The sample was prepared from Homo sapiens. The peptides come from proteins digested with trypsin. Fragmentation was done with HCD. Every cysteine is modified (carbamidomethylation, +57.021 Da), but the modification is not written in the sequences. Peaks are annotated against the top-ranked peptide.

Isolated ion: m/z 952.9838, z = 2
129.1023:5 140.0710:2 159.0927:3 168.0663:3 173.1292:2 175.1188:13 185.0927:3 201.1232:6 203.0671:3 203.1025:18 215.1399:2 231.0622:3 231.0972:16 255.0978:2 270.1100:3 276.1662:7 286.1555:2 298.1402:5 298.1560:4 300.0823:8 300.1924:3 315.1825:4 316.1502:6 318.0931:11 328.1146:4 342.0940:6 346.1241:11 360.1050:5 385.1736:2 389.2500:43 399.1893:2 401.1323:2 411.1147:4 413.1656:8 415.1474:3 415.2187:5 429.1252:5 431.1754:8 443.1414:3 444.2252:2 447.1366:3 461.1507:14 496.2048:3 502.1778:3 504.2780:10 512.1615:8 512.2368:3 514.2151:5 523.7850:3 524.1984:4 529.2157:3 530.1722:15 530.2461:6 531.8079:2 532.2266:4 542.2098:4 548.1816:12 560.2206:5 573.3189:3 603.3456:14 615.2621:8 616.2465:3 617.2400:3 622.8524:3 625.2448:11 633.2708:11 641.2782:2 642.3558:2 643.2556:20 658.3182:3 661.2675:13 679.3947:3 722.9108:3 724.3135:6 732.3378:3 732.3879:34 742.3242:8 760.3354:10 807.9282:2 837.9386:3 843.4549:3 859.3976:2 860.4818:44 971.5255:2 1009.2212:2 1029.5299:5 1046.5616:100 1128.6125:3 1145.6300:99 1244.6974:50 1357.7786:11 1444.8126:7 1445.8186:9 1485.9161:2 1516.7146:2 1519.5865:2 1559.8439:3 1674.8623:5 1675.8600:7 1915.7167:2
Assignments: y(1) +R (175.12), y(2) +T (276.17), y(3) +L (389.25), y(4) +D (504.28), y(5) +V (603.35), y(6) +E (732.39), y(7) +K (860.48), y(8) +W (1046.56), y(8) 2+ (523.79), y(9) +V (1145.63), y(9) 2+ (573.32), y(10) +V (1244.70), y(10) 2+ (622.85), y(11) +L (1357.78), y(11) 2+ (679.39), y(12) +S (1444.81), y(12) 2+ (722.91), y(13) +D (1559.84), y(14) +D (1674.86), y(14) 2+ (837.94), b(2) +TE (231.10), b(3) +D (346.12), b(4) +D (461.15), b(5) +S (548.18), b(6) +L (661.27), b(7) +V (760.34), b(8) +V (859.40), b(13) (1516.71), y(7)-NH3 (843.45), y(8)-NH3 (1029.53), y(9)-NH3 (1128.61), b(3)-H2O (328.11), b(4)-H2O (443.14), b(5)-H2O (530.17), b(6)-H2O (643.26), b(7)-H2O (742.32), a(2) (203.10), a(6) (633.27), a(7) (732.34), SL-CO internal (173.13), SL internal (201.12), DS internal (203.07), LT internal (215.14), DD internal (231.06), VW internal (286.16), DSL-H2O internal (298.14), DDS-H2O internal (300.08), SLV internal (300.19), WK internal (315.18), DSL internal (316.15), DDS internal (318.09), EDD-H2O internal (342.09), EDD internal (360.11), DSLV internal (415.22), DDSL internal (431.18), WKE internal (444.23), EDDS internal (447.14), immonium W (159.09), y(12) iso1 (1445.82), y(14) iso1 (1675.86)
Peptide: TEDDSLVVWKEVDLTR 99%
Modified residues: none
Chemical formula: C83H133N21O30
Error: +0.2 ppm
Intensity explained: 83%
From protein: Serine/threonine-protein kinase Nek9 (NEK9, Q8TD19)
Protein positions: 72-87
Taxon: Homo sapiens
Precursor neutral mass: 1903.953 Da
Order not shown by the fragments: T1-E2